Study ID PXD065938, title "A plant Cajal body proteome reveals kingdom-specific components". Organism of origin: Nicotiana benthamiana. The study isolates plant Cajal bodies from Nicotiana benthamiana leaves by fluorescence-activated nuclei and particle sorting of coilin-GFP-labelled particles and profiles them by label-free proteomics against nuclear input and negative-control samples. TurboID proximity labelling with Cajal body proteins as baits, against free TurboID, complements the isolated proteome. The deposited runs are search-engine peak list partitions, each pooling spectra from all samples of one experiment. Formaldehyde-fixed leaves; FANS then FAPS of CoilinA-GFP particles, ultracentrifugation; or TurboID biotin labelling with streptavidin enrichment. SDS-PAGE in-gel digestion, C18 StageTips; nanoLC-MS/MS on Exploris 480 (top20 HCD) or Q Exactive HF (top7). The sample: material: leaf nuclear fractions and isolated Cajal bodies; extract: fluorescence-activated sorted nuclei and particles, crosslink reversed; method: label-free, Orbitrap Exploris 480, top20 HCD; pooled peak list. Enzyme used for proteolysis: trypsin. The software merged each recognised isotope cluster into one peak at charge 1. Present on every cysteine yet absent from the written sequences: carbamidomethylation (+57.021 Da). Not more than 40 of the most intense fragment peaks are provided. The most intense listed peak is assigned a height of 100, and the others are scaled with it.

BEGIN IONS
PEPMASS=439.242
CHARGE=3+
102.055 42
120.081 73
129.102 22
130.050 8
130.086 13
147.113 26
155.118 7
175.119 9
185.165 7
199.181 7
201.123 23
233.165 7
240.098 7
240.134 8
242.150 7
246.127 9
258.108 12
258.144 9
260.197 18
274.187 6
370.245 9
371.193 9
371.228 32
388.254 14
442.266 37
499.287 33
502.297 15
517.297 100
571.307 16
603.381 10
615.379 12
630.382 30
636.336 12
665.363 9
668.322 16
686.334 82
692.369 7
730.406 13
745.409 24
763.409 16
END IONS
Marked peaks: 102.055 [imm E] | 129.102 [y1-H2O] | 130.086 [y1-NH3] | 147.113 [y1] | 240.098 [internal EQ-H2O] | 240.134 [b2-H2O] | 242.150 [internal QL] | 258.108 [internal EQ] | 258.144 [b2] | 260.197 [y2] | 370.245 [y3-H2O] | 371.193 [internal IEQ] | 371.228 [b3] | 388.254 [y3] | 442.266 [b4] | 499.287 [y4-H2O] | 517.297 [y4] | 571.307 [b5] | 630.382 [y5] | 668.322 [b6-H2O] | 686.334 [b6] | 745.409 [y6]
Matches:
- KELAEDIEQLK, very strong, 99%
Mods: none
Monoisotopic mass: 1314.7031 Da
Neutral mass: 1314.704 Da